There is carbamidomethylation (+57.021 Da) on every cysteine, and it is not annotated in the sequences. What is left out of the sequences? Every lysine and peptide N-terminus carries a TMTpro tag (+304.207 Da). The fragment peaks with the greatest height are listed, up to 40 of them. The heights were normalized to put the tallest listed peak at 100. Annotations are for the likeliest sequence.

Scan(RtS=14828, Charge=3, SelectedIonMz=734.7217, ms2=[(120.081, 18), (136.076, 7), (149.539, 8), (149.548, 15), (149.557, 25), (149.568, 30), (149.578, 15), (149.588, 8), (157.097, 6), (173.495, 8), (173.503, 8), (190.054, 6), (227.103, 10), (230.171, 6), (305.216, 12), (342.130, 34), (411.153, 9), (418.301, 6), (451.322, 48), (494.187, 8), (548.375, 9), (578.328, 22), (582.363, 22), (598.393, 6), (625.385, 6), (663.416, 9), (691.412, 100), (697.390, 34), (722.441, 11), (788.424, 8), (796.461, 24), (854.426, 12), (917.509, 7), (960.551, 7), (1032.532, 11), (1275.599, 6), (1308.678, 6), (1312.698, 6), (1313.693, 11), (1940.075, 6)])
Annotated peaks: b3 = 691.412, y1 = 451.322, y3 = 697.390, internal-PQ[Deamidated]D = 342.130, y4 = 796.461, b2 = 578.328, y2 = 582.363, intact tag = 305.216, b6 = 1032.532, internal-PQ[Deamidated] = 227.103, a3 = 663.416, b5 = 917.509, b8-H2O = 1275.599
Proposed peptide: SWLPQ[Deamidated]DCTLVDMK (very strong, 98%)
Modified residues: deamidation on Q5
Elemental formula: C85[13C]14H158N18[15N]4O29S2
Explained intensity: 56%
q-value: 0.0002
Organism: Mus musculus

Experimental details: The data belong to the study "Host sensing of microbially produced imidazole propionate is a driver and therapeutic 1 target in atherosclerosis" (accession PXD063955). Species: Mus musculus. Peptides were generated by digestion with trypsin. Run on Orbitrap Fusion, fragmented with HCD.